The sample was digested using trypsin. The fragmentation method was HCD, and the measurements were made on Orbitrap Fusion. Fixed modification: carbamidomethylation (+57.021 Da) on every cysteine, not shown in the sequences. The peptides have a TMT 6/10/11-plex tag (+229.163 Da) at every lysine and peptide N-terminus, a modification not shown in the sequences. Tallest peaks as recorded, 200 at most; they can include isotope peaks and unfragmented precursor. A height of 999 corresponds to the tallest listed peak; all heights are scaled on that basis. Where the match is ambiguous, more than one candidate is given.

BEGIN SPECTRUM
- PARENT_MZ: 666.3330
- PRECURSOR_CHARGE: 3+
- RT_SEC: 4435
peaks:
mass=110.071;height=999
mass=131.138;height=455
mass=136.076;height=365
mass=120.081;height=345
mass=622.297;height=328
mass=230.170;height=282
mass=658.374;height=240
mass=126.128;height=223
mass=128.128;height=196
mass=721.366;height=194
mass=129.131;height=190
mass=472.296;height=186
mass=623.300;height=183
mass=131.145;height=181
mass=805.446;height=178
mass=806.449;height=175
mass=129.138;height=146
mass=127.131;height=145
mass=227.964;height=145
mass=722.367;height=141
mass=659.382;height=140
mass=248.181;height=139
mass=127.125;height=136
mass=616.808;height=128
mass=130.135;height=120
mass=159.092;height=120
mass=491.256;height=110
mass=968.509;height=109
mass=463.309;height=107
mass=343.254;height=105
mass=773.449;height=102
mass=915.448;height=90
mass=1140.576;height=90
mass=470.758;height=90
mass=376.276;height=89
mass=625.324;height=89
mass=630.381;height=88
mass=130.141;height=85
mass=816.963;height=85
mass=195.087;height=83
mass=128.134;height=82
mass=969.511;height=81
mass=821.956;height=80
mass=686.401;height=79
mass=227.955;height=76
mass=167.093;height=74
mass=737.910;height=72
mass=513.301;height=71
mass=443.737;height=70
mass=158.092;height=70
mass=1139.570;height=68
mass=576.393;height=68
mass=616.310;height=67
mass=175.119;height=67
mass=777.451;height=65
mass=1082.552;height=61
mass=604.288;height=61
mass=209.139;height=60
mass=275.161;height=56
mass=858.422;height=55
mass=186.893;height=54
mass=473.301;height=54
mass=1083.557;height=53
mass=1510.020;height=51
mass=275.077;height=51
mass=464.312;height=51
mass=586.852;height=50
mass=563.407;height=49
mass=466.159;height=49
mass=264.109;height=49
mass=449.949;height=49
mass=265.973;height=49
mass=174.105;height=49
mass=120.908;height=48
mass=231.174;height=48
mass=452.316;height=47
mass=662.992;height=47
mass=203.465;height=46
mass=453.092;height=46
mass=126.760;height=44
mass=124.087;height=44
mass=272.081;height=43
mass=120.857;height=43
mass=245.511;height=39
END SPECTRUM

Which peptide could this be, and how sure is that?
- IEWFYNGHVMATGSR (prob. 0.99)

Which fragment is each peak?
110.071 [immonium H], 131.138 [tag reporter], 136.076 [immonium Y], 120.081 [immonium F], 622.297 [y6], 230.170 [whole tag], 658.374 [b3], 126.128 [tag reporter], 128.128 [tag reporter], 721.366 [y7], 129.131 [tag reporter], 472.296 [b2], 623.300 [y6 iso1], 131.145 [tag reporter], 805.446 [b4], 806.449 [b4 iso1], 129.138 [tag reporter], 127.131 [tag reporter], 722.367 [y7 iso1], 659.382 [b3 iso1], 127.125 [tag reporter], 130.135 [tag reporter], 159.092 [immonium W], 491.256 [y5], 968.509 [b5], 343.254 [b1], 915.448 [y9], 1140.576 [b7 iso1], 630.381 [a3], 130.141 [tag reporter], 195.087 [int(GH)], 128.134 [tag reporter], 969.511 [b5 iso1], 167.093 [int(GH-CO)], 158.092 [y1-NH3], 1139.570 [b7], 175.119 [y1], 777.451 [a4], 1082.552 [b6], 604.288 [y6-H2O], 858.422 [y8], 473.301 [b2 iso1], 1083.557 [b6 iso1], 231.174 [whole tag iso1]

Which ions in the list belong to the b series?
b1, b2, b3, b4, b5, b6 and b7.

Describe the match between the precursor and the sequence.
The theoretical m/z is 666.3349, which gives an error of -2.8 ppm.

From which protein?
Titin (sls, Q9I7U4), residues 3710 to 3724 (other genes whose proteins hold it: 1).

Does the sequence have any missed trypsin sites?
It has none.